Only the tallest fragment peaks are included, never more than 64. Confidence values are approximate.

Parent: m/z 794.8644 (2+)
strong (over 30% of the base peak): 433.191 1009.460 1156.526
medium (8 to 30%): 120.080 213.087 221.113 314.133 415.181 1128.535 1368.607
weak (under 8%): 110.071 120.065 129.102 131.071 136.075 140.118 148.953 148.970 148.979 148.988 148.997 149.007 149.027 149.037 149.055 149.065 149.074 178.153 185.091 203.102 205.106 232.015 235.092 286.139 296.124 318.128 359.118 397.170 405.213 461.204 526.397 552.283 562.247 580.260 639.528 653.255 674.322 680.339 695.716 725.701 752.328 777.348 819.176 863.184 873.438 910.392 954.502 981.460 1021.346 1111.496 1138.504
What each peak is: y_1 +T = 120.065; y_2 +T = 221.113; y_4 +PD = 433.191; y_5 +F = 580.260; b_3 +KEF = 405.213; b_4 +F = 552.283; b_5 +Q = 680.339; b_7 +DD = 910.392; b_8 +V = 1009.460; b_9 +F = 1156.526; b_11 +PD = 1368.607; y_2-H2O = 203.102; y_3-H2O = 318.128; y_4-H2O = 415.181; y_5-H2O = 562.247; b_6-H2O = 777.348; a_8 = 981.460; a_9 = 1128.535; int PD-CO = 185.091; int PD = 213.087; int PDT-H2O = 296.124; int PDT = 314.133; int QDD = 359.118; int FPDT = 461.204; immonium F = 120.080
Best hit: KEFFQDDVFPDTT - 0.99
PTMs: none | Chemical formula: C73H101N15O25 | Explained intensity: 79% | Species: Bos taurus

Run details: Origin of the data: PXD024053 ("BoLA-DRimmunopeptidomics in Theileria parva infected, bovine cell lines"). Sample species: Bos taurus. Peptides analyzed as is, no protease digest.